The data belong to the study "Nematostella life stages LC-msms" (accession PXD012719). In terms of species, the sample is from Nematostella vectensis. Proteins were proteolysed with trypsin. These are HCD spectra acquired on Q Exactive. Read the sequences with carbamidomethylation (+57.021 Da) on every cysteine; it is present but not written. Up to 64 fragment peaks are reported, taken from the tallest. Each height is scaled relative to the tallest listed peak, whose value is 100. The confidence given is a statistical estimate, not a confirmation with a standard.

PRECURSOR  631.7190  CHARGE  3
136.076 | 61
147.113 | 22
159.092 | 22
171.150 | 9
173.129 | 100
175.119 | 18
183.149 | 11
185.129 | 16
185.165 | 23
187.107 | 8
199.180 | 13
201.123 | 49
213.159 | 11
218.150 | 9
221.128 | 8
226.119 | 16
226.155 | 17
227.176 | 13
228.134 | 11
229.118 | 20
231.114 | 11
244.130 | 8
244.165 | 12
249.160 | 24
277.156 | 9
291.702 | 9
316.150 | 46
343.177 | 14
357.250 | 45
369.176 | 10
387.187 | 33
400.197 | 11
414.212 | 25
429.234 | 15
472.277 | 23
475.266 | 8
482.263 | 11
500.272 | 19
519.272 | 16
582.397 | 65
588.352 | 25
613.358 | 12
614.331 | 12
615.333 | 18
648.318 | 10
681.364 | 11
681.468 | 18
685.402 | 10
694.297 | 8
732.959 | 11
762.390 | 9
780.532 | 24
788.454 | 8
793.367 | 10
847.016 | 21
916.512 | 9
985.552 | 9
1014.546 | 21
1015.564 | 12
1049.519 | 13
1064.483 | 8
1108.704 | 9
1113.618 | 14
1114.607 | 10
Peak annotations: 147.113 -> y1 +K, 357.250 -> y3 +PI, 582.397 -> y5 +PK, 291.702 -> y5^2+, 681.468 -> y6 +V, 780.532 -> y7 +V, 1108.704 -> y11, 732.959 -> y14^2+ +LDK, 847.016 -> y16^2+ +DL, 201.123 -> b2 +SL, 316.150 -> b3 +D, 429.234 -> b4 +L, 1014.546 -> b10, 1113.618 -> b11 +V, 173.129 -> a2, 228.134 -> int(GAV)
Candidate sequences:
1. SLDLLDKTGAVVVPKPIK (prob. 0.99)
Modifications: none
Precursor error: +0.3 ppm
Share of listed intensity explained: 41%
Protein: protein-ribulosamine 3-kinase (NEMVEDRAFT_v1g166358, A7S4K9)
Species: Nematostella vectensis
Termini: one end was not made by the enzyme